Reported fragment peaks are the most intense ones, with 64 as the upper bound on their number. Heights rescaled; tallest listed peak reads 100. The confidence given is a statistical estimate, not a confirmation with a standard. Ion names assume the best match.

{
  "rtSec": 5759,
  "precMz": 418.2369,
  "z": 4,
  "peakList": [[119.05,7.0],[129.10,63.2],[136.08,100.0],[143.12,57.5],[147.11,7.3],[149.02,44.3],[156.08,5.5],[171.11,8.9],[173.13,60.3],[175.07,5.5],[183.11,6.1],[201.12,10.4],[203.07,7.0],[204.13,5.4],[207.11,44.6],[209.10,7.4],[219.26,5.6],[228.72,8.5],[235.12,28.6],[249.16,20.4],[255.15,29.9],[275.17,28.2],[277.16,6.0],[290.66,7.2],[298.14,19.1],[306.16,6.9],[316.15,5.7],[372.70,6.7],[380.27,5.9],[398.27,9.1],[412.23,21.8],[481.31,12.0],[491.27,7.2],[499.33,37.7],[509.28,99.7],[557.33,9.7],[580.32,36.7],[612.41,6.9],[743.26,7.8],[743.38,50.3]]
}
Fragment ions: 129.10 -> y1-H2O, 136.08 -> Imm-Y, 143.12 -> a2, 147.11 -> y1, 171.11 -> b2, 173.13 -> internal VT-CO, 175.07 -> internal DS-CO, 183.11 -> internal VT-H2O, 201.12 -> internal VT, 203.07 -> internal DS, 204.13 -> y2, 209.10 -> internal HA, 235.12 -> internal PH, 249.16 -> internal LY-CO, 255.15 -> y5²⁺, 275.17 -> y3, 277.16 -> internal LY, 290.66 -> y6²⁺, 298.14 -> internal LDS-H2O, 306.16 -> internal APH, 316.15 -> internal LDS, 380.27 -> b4-H2O, 398.27 -> b4, 412.23 -> y4, 481.31 -> b5-H2O, 499.33 -> b5, 509.28 -> y5, 580.32 -> y6, 612.41 -> b6, 743.38 -> y7
Peptide call: GLKVTLDSLYAPHAGK
P(correct): 99%
Chemical formula: C76H124N20O22 | Bonds covered: 11 of 15 | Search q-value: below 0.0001 | Neutral mass: 1668.918 Da

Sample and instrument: The sample analysed here came from Caenorhabditis elegans. The sample: material: whole animals, neuronal proteins labelled by TurboID; genotype: pan-neuronal pkc-1(A160E) gain of function; pan-neuronal TurboID; time: young adult; extract: streptavidin-enriched proteins, total peptides. Protease used: trypsin. The peptide ions were fragmented by HCD; the mass spectrometer was Q Exactive HF.